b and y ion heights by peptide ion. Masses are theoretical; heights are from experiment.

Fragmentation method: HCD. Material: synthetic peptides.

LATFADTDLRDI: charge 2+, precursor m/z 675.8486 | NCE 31
> 132.102 (0.01) (y(1))
> 185.128 (0.48) (b(2))
> 247.129 (0.03) (y(2))
> 286.176 (0.34) (b(3))
> 366.698 (0.01) (y(6)++)
> 403.230 (0.12) (y(3))
> 433.245 (0.04) (b(4))
> 459.730 (0.01) (y(8)++)
> 504.282 (0.03) (b(5))
> 516.314 (0.42) (y(4))
> 533.264 (0.06) (y(9)++)
> 583.788 (0.06) (y(10)++)
> 610.301 (0.13) (b(11)++)
> 619.307 (0.03) (y(11)++)
> 619.309 (0.03) (b(6))
> 631.341 (0.12) (y(5))
> 720.356 (0.01) (b(7))
> 732.389 (0.31) (y(6))
> 835.383 (0.01) (b(8))
> 847.416 (0.65) (y(7))
> 918.453 (1.00) (y(8))
> 1065.521 (0.44) (y(9))
> 1104.568 (0.01) (b(10))
> 1166.569 (0.34) (y(10))
> 1219.595 (0.02) (b(11))
> 1237.606 (0.10) (y(11))

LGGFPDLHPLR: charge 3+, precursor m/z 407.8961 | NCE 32
> 171.113 (0.18) (b(2))
> 175.119 (0.20) (y(1))
> 193.132 (0.01) (y(3)++)
> 228.134 (0.09) (b(3))
> 261.661 (0.10) (y(4)++)
> 288.203 (0.03) (y(2))
> 318.203 (0.16) (y(5)++)
> 375.203 (0.01) (b(4))
> 375.716 (0.08) (y(6)++)
> 385.256 (1.00) (y(3))
> 424.243 (1.00) (y(7)++)
> 497.777 (0.06) (y(8)++)
> 522.315 (0.42) (y(4))
> 554.799 (0.04) (y(10)++)
> 587.282 (0.02) (b(6))
> 635.399 (0.45) (y(5))
> 750.426 (0.33) (y(6))
> 847.478 (0.75) (y(7))
> 994.547 (0.01) (y(8))

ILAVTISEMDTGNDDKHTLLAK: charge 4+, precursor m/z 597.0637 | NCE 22
> 147.113 (0.04) (y(1))
> 227.175 (0.57) (b(2))
> 298.213 (0.18) (b(3))
> 397.281 (0.04) (b(4))
> 520.256 (0.06) (y(14)+++)
> 592.281 (0.28) (y(16)+++)
> 606.323 (0.21) (y(11)++)
> 611.413 (0.06) (b(6))
> 656.846 (0.16) (y(12)++)
> 663.658 (0.35) (y(18)+++)
> 696.681 (0.16) (y(19)+++)
> 714.360 (1.00) (y(13)++)
> 720.360 (0.73) (y(20)+++)
> 758.055 (0.18) (y(21)+++)
> 779.880 (0.51) (y(14)++)
> 844.401 (0.25) (y(15)++)
> 887.917 (0.85) (y(16)++)
> 944.459 (0.24) (y(17)++)
> 994.983 (0.42) (y(18)++)
> 1044.518 (0.07) (y(19)++)

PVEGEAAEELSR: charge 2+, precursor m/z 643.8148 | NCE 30
> 175.119 (0.09) (y(1))
> 197.128 (0.71) (b(2))
> 262.151 (0.05) (y(2))
> 326.171 (0.31) (b(3))
> 375.235 (0.06) (y(3))
> 383.193 (0.07) (b(4))
> 504.278 (0.11) (y(4))
> 512.235 (0.11) (b(5))
> 583.272 (0.07) (b(6))
> 595.288 (0.02) (y(11)++)
> 633.320 (0.13) (y(5))
> 654.309 (0.03) (b(7))
> 704.357 (0.25) (y(6))
> 775.394 (0.39) (y(7))
> 783.352 (0.02) (b(8))
> 904.437 (0.11) (y(8))
> 961.458 (0.57) (y(9))
> 1090.501 (1.00) (y(10))
> 1189.570 (0.21) (y(11))